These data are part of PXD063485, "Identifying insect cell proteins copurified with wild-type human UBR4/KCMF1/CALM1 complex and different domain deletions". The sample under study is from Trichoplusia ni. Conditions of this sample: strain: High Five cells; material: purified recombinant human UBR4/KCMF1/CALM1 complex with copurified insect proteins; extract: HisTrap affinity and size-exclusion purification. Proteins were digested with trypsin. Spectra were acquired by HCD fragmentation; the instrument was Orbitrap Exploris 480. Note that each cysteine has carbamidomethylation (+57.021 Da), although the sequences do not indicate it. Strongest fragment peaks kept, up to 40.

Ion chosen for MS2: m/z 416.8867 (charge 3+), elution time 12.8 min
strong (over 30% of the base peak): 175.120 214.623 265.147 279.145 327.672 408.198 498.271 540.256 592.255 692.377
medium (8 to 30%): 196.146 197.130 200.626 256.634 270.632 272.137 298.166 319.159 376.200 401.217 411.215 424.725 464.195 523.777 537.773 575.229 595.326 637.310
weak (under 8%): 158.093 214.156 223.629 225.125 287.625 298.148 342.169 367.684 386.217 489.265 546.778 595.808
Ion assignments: 158.09 y1-NH3 | 175.12 y1 | 214.62 b3++ | 270.63 b4-NH3++ | 272.14 b2 | 279.15 b4++ | 298.17 y5++ | 319.16 b5-NH3++ | 327.67 b5++ | 367.68 b6-NH3++ | 376.20 b6++ | 401.22 y3 | 411.22 y7++ | 424.73 b7++ | 489.27 y8++ | 498.27 y4 | 537.77 b9++ | 540.26 b4-NH3 | 546.78 y9++ | 595.33 y5 | 637.31 b5-NH3 | 692.38 y6
Candidate: RDREPPPPER
Confidence in the match: firm
Error: +1.0 ppm
Organism: Trichoplusia ni